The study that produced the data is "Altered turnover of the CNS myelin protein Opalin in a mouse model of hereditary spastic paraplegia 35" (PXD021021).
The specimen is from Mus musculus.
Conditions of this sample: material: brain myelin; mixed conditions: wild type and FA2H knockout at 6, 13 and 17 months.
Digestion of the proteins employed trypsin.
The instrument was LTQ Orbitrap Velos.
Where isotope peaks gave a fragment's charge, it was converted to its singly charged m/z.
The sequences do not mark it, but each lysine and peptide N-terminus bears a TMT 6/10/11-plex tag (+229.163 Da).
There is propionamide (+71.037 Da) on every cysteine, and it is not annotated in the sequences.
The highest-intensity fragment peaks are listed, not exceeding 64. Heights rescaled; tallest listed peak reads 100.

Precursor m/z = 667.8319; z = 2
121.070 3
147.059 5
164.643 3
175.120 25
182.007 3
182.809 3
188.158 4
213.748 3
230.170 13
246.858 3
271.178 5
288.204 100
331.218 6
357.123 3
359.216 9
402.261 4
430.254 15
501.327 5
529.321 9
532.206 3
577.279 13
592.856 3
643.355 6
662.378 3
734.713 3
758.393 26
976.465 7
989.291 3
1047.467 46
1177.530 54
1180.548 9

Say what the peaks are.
[(175.120, "y1 +R"), (288.204, "y2 +I"), (577.279, "y4 +CD"), (976.465, "y8"), (359.216, "b1 +E"), (430.254, "b2 +A"), (529.321, "b3 +V"), (758.393, "b5 +ND"), (1047.467, "b7 +CD"), (271.178, "y2-NH3"), (331.218, "a1"), (402.261, "a2"), (501.327, "a3"), (230.170, "cleaved tag")]

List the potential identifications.
EAVNDCDIR (confident)

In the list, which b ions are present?
b1, b2, b3, b5 and b7.